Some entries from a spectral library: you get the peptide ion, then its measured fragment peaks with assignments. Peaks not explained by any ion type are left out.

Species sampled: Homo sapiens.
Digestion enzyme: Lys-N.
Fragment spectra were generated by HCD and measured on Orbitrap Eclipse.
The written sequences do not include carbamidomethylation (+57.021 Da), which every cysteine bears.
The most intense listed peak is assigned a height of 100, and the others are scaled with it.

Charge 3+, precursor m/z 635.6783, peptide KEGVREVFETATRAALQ
120.081	38	immonium F
121.065	12	b2-NH3++
130.050	31	y1-NH3
147.076	53	y1
260.161	13	y2
473.258	18	b8++
537.783	11	b9++
538.284	11	b9++ isotope
629.998	36	precursor-NH3+++
659.381	31	y6
682.346	12	b6-NH3
814.919	10	b15-NH3++
815.431	24	y15-H2O++
823.434	31	b15++
824.442	66	y15++
831.475	54	y8
871.450	27	b16-NH3++
879.969	46	b16++
888.965	100	y16++
928.483	13	b8-NH3
960.511	21	y9
1107.569	11	y10
Confidence in the match: firm

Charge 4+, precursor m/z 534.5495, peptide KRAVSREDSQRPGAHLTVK
129.102	65	y1-H2O
130.086	46	y1-NH3
147.112	50	y1
246.180	22	y2
347.230	8	y3
438.571	15	b11+++
471.756	38	b8++
513.612	10	b14+++
513.948	16	b14+++ isotope
515.280	8	b9++
530.049	33	precursor-H2O++++
530.295	67	precursor-NH3++++
530.543	49	precursor-NH3++++ isotope
559.294	86	b15+++
596.994	51	b16+++
630.672	100	b17+++
648.356	8	b11-H2O++
663.694	60	b18+++
669.702	22	y18+++
822.477	10	y8
829.929	10	b15-NH3++
Confidence in the match: firm

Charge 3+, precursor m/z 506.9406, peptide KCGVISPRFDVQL
120.081	18	immonium F
132.102	26	y1
242.150	7	y2-H2O
243.134	22	y2-NH3
272.104	5	b2-NH3
289.131	5	b2
317.129	8	internal-CGV
445.222	8	b4
516.256	7	internal-PRFD
558.304	5	b5
572.287	8	b10-NH3++
580.797	100	b10++
630.334	20	b11++
694.367	7	b12++
Confidence in the match: firm